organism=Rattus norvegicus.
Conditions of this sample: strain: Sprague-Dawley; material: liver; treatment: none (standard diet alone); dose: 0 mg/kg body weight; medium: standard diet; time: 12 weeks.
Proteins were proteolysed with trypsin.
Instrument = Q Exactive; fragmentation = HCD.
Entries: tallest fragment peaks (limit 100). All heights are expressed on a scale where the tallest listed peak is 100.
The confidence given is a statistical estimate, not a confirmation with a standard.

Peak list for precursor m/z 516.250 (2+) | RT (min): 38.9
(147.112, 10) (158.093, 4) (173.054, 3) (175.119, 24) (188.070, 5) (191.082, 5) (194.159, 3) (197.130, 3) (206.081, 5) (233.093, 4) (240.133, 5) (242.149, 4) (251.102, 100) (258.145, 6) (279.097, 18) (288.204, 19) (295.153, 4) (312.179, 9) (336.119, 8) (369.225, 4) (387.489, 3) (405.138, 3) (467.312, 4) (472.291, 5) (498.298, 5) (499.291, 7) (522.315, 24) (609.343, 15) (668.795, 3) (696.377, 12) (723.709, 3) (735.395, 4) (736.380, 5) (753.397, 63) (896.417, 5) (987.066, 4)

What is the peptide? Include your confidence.
DYGSSPLHR
Estimated confidence: almost certain, 99%

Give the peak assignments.
m/z 158.093: y1-NH3+
m/z 175.119: y1+
m/z 251.102: a2+
m/z 279.097: b2+
m/z 295.153: y2-NH3+
m/z 312.179: y2+
m/z 336.119: b3+
m/z 405.138: b4-H2O+
m/z 522.315: y4+
m/z 609.343: y5+
m/z 696.377: y6+
m/z 735.395: y7-H2O+
m/z 736.380: y7-NH3+
m/z 753.397: y7+

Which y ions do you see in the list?
y1, y2, y4, y5, y6 and y7.

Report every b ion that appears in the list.
b2 and b3.